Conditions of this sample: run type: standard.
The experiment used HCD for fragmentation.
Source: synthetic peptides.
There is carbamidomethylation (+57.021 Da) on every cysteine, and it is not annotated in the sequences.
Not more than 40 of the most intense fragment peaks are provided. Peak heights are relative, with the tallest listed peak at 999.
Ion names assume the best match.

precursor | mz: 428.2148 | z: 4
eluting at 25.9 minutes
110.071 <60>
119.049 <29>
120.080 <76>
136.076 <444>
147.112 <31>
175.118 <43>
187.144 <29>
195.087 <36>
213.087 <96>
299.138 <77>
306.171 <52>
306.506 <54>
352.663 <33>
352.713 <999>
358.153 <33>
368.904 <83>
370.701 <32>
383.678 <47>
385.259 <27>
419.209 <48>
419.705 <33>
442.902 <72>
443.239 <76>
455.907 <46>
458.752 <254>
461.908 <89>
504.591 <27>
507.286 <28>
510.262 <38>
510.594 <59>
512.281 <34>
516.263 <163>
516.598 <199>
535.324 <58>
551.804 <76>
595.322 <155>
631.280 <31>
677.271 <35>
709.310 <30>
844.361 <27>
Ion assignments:
  175.118 y1
  385.259 y3
  352.713 y5(2+)
  458.752 y7(2+)
  306.171 y7(3+)
  551.804 y9(2+)
  595.322 y10(2+)
  442.902 y11(3+)
  461.908 y12(3+)
  516.263 y13(3+)
  677.271 b6-H2O
  299.138 a2
  195.087 GH internal
  213.087 PD internal
  358.153 YGH internal
  110.071 imm. H
  136.076 imm. Y
  306.506 y7(3+)+i
  443.239 y11(3+)+i
  516.598 y13(3+)+i
ID: YYGHSSVPDYRPLR - high, 99%
Chemical formula: C78H112N22O22 | Precursor mass error: -1.2 ppm | Explained intensity: 79%